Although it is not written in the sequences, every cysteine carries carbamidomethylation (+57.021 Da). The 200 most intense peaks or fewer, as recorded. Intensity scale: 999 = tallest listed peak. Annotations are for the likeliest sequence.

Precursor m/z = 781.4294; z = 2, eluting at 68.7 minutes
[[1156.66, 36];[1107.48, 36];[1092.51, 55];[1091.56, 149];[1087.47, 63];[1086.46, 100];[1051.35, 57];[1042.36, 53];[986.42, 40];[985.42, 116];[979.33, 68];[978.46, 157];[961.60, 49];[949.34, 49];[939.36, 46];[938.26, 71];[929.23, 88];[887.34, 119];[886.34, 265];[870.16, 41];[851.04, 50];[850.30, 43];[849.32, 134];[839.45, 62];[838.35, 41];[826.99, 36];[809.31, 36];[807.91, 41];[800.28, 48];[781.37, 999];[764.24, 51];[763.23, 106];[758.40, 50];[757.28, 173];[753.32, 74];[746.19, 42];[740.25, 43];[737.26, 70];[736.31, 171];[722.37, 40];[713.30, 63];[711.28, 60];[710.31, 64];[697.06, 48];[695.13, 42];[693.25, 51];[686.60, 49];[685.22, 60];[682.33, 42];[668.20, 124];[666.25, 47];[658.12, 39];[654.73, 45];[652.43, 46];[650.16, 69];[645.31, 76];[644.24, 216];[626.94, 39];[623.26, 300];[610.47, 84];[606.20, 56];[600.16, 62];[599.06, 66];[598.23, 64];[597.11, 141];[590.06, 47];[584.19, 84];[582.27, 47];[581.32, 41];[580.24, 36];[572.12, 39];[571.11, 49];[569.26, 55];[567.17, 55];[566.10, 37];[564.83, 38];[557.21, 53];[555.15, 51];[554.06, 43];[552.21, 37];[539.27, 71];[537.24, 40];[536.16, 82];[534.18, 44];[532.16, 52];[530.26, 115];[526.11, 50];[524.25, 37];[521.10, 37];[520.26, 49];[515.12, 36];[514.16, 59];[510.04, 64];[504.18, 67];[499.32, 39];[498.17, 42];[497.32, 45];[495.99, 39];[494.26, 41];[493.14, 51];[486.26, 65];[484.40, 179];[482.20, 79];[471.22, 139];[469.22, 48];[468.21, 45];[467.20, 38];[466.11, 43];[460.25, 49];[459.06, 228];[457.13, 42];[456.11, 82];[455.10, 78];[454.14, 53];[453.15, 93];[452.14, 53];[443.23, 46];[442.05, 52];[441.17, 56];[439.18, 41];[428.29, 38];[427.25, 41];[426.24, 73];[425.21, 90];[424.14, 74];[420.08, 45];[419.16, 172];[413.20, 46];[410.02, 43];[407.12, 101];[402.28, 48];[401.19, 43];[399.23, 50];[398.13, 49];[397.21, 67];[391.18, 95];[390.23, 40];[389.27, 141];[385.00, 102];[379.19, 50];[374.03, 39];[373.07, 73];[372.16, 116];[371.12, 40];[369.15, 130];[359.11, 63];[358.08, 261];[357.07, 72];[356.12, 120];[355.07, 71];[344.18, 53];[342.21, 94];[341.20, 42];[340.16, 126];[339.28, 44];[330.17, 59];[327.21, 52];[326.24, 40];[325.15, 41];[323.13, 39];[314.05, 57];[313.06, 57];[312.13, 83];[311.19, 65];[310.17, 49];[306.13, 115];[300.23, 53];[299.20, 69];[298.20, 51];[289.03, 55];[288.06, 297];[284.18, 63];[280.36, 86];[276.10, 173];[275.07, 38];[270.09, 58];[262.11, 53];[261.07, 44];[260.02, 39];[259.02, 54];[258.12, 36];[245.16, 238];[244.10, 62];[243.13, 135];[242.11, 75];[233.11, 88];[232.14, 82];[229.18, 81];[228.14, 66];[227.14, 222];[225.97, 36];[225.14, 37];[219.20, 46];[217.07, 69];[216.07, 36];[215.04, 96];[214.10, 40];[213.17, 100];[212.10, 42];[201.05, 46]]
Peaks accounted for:
275.07,y(2)+ +QK
389.27,y(3)+ +N
536.16,y(4)+ +F
623.26,y(5)+ +S
736.31,y(6)+ +L
849.32,y(7)+ +L
425.21,y(7)++
978.46,y(8)+ +E
1091.56,y(9)+ +L
245.16,b(2)+ +ED
358.08,b(3)+ +L
471.22,b(4)+ +L
584.19,b(5)+ +L
713.30,b(6)+ +E
371.12,y(3)-H2O+
453.15,b(4)-H2O+
217.07,a(2)+
359.11,b(3)+ isotope
390.23,y(3)+ isotope
737.26,y(6)+ isotope
850.30,y(7)+ isotope
979.33,y(8)+ isotope
1092.51,y(9)+ isotope
Sequences that fit:
#1 EDLLLELLSFNQK (confidence 0.99)
Modifications: none
Molecular formula: C71H116N16O23
Bonds covered: 10 of 12
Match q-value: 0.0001
From protein: Uncharacterized HTH-type transcriptional regulator YcnC (ycnC, P94423)
Protein's organism: Bacillus subtilis
Measured neutral mass: 1560.844 Da

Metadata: Sample origin: Bacillus subtilis subsp. subtilis NCIB 3610 = ATCC 6051 = DSM 10. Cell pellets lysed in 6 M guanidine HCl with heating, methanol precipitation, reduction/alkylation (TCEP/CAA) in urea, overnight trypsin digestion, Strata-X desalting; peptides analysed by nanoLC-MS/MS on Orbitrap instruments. The sample: strain: NCIB 3610; material: pellicle biofilm cells; time: 28 h. Peptides were generated by digestion with trypsin. Fragmented by HCD. Low-resolution MS/MS; allow 0.5 m/z on fragment masses.